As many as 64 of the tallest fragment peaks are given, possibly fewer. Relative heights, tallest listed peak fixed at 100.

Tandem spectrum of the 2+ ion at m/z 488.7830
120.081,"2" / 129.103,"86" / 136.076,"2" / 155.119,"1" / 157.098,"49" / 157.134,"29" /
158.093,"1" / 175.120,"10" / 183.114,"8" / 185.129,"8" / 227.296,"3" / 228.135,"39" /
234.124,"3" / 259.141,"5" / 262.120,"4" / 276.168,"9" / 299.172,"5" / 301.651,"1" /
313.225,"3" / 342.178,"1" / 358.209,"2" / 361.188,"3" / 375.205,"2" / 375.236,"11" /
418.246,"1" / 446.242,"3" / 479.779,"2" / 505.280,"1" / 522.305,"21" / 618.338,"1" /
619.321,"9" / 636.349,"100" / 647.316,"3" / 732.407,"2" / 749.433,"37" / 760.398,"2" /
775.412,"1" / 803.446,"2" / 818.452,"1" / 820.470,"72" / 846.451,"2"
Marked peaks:
y1 +R: 175.120
y2 +T: 276.168
y3 +V: 375.236
y4 +F: 522.305
y5 +N: 636.349
y6 +I: 749.433
y7 +A: 820.470
b2 +GV: 157.098
b3 +A: 228.135
y1-NH3: 158.093
y2-NH3: 259.141
y3-NH3: 358.209
y4-NH3: 505.280
y5-H2O: 618.338
y5-NH3: 619.321
y6-NH3: 732.407
y7-NH3: 803.446
a2: 129.103
p-H2O++: 479.779
int AI-CO: 157.134
int AI: 185.129
int NF-CO: 234.124
int NF: 262.120
int AIN: 299.172
int NFV: 361.188
int INF: 375.205
int AINF: 446.242
immonium F: 120.081
Hits: {"GVAINFVTR": 0.99}
Modified residues: none
Elemental formula: C44H73N13O12
Monoisotopic mass: 975.5502 Da
Mass error: +1.3 ppm
Bond coverage: 7 of 8
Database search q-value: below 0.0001
Precursor neutral mass: 975.551 Da
Residues the ladder does not order: G1-V2

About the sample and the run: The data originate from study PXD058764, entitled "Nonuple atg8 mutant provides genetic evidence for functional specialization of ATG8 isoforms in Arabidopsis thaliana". Sample organism: Arabidopsis thaliana. The study tests whether the nine ATG8 isoforms of Arabidopsis thaliana have specialised functions, using a nonuple atg8 mutant complemented with single isoforms. Proximity labelling proteomics (TurboID fused to ATG8A or ATG8H, with TurboID alone as control) in seedlings under nitrogen starvation or control medium identifies isoform-specific interactors. Sample conditions: strain: Col-0; material: seedlings, 7-day-old; extract: streptavidin pull-down of biotinylated proteins, on-bead trypsin digest. Protease: trypsin. MS instrument: Orbitrap Exploris 480 | fragmentation: HCD.